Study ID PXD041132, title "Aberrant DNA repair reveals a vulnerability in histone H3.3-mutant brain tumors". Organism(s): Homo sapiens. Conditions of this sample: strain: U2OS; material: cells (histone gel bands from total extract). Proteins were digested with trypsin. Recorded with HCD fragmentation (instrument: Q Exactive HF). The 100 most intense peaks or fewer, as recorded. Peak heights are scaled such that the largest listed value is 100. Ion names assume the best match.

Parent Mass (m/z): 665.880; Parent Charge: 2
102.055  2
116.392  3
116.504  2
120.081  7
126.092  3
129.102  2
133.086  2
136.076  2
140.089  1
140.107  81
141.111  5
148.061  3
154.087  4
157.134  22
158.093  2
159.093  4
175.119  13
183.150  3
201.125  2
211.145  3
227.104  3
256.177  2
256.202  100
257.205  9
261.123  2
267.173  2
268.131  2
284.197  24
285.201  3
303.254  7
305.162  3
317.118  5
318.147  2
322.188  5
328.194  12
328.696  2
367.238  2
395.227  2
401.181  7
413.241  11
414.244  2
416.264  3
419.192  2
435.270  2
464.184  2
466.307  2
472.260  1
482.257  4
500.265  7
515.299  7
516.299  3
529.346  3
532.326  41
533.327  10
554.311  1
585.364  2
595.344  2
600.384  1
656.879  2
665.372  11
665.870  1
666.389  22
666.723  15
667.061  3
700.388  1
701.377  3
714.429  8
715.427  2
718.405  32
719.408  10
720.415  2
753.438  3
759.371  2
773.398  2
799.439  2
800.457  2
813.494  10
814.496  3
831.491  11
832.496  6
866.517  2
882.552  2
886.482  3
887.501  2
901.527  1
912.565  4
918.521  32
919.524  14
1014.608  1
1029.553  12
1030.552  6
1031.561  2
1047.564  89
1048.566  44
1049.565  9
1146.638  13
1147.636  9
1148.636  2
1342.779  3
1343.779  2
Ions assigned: 175.119 is y1; 322.188 is y2; 435.270 is y3; 532.326 is y4; 718.405 is y5; 831.491 is y6; 918.521 is y7; 1047.564 is y8; 1146.638 is y9; 284.197 is b2; 413.241 is b3; 799.439 is b6; 158.093 is y1-NH3; 305.162 is y2-NH3; 515.299 is y4-NH3; 701.377 is y5-NH3; 1029.553 is y8-H2O; 267.173 is b2-NH3; 395.227 is b3-H2O; 482.257 is b4-H2O; 595.344 is b5-H2O; 157.134 is a1; 256.202 is a2; 656.879 is precursor-H2O²⁺; 183.150 is int. PI-CO; 201.125 is int. SL; 211.145 is int. PI; 102.055 is immonium E; 120.081 is immonium F; 159.093 is immonium W; 257.205 is a2 M+1; 285.201 is b2 M+1; 414.244 is b3 M+1; 516.299 is y4-NH3 M+1; 533.327 is y4 M+1; 719.408 is y5 M+1; 720.415 is y5 M+2; 832.496 is y6 M+1; 919.524 is y7 M+1; 1030.552 is y8-H2O M+1; 1031.561 is y8-H2O M+2; 1048.566 is y8 M+1; 1049.565 is y8 M+2; 1147.636 is y9 M+1; 1148.636 is y9 M+2
ID: K[+56.0262]VESLWPIFR, highly likely
Molecular formula: C65H99N15O15
Theoretical neutral mass: 1329.7445 Da
Taxon: Homo sapiens
Precursor neutral mass: 1329.745 Da